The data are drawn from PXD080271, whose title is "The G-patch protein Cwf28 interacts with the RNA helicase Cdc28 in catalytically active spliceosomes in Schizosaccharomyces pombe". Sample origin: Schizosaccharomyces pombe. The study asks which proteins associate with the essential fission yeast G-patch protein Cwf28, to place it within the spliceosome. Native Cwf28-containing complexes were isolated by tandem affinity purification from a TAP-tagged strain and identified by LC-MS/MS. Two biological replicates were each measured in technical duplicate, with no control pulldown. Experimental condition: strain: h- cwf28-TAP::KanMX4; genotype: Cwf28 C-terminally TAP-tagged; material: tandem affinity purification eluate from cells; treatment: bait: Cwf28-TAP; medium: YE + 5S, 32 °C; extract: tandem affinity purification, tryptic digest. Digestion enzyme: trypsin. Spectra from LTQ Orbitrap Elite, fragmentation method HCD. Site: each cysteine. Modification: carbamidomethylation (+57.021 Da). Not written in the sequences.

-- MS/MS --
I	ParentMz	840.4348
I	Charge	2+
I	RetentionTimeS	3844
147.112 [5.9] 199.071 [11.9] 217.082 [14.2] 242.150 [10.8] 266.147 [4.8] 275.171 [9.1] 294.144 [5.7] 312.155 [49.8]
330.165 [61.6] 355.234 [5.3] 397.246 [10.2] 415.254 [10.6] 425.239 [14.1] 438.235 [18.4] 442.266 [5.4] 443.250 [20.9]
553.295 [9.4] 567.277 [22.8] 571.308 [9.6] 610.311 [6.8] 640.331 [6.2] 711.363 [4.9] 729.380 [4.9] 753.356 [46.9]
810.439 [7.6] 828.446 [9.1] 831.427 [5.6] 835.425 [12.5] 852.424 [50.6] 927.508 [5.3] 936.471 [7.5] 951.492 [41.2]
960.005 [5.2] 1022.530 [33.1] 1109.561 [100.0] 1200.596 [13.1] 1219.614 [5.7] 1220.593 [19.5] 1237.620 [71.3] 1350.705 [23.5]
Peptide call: ESLLQSAVVWEYQK, probability 99%
Modifications: none
Theoretical neutral mass: 1678.8566 Da
Cleavages seen: 12 of 13
Protein's organism: Schizosaccharomyces pombe
Measured neutral mass: 1678.855 Da
Order not shown by the fragments: E1-S2
Ions assigned: y(1)+ = 147.112, y(2)+ = 275.171, y(3)+ = 438.235, y(4)+ = 567.277, y(5)+ = 753.356, y(6)+ = 852.424, y(7)+ = 951.492, y(8)+ = 1022.530, y(9)+ = 1109.561, y(10)+ = 1237.620, y(11)+ = 1350.705, b(2)+ = 217.082, b(3)+ = 330.165, b(4)+ = 443.250, b(5)+ = 571.308, b(7)+ = 729.380, b(8)+ = 828.446, b(9)+ = 927.508, y(10)-H2O+ = 1219.614, y(10)-NH3+ = 1220.593, y(10)-H2O++ = 610.311, b(2)-H2O+ = 199.071, b(3)-H2O+ = 312.155, b(4)-H2O+ = 425.239, b(5)-H2O+ = 553.295, b(6)-H2O+ = 640.331, b(7)-H2O+ = 711.363, b(8)-H2O+ = 810.439, a(4)+ = 415.254, precursor-H2O++ = 831.427, internal LQ = 242.150, internal LLQ = 355.234, internal SLLQ = 442.266